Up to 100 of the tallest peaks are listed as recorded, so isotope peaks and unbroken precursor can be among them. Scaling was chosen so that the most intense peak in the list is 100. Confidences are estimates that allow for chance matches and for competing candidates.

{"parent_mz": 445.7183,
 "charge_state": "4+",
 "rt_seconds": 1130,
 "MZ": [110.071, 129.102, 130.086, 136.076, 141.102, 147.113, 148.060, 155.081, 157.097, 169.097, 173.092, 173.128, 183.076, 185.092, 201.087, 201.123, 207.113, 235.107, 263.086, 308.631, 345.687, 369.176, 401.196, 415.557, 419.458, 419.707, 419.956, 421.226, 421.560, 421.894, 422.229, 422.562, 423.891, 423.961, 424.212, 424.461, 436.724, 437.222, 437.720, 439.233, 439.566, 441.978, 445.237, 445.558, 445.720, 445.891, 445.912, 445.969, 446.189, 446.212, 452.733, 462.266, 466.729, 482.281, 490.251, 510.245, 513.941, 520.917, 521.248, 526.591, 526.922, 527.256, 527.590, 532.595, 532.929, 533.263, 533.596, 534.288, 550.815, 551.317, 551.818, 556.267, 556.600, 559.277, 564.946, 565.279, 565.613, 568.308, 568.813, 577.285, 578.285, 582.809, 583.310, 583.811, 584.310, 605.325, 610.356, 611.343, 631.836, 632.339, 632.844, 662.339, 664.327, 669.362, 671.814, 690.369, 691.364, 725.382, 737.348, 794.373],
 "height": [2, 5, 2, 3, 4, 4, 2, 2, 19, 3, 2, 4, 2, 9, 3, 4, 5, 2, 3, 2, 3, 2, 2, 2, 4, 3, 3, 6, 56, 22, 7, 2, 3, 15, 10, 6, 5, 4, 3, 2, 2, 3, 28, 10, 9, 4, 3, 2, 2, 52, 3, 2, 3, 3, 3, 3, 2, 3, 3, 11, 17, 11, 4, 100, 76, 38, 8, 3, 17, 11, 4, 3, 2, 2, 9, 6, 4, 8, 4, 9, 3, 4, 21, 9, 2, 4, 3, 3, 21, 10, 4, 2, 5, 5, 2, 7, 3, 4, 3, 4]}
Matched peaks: 532.595 (y14+++) | 532.929 (y14+++ M+1) | 533.263 (y14+++ M+2) | 157.097 (a2) | 423.961 (y15++++) | 424.212 (b8-H2O++) | 577.285 (y5) | 445.720 (p++++) | 185.092 (b2) | 564.946 (y15+++) | 533.596 (y14+++ M+3) | 565.279 (y15+++ M+1) | 421.226 (b4-NH3) | 664.327 (y6) | 565.613 (y15+++ M+2) | 794.373 (b15-H2O++) | 578.285 (y5 M+1) | 671.814 (y12++) | 462.266 (y4) | 445.969 (p++++ M+1) | 110.071 (immonium H) | 401.196 (y7++) | 559.277 (y5-H2O)
Proposed sequence: SPPRPC(cam)GLNHSDSLSR (confident, 98%)
Chemical formula: C72H118N26O25S | Theoretical neutral mass: 1778.8482 Da | Mass error: -2.3 ppm | Share of listed intensity explained: 40% | Measured neutral mass: 1778.844 Da | Residues the ladder does not order: P3-R4, P5-N9, S13-R16

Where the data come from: Sample conditions: run type: standard. Fragmentation method: HCD. Origin: chemical peptide synthesis.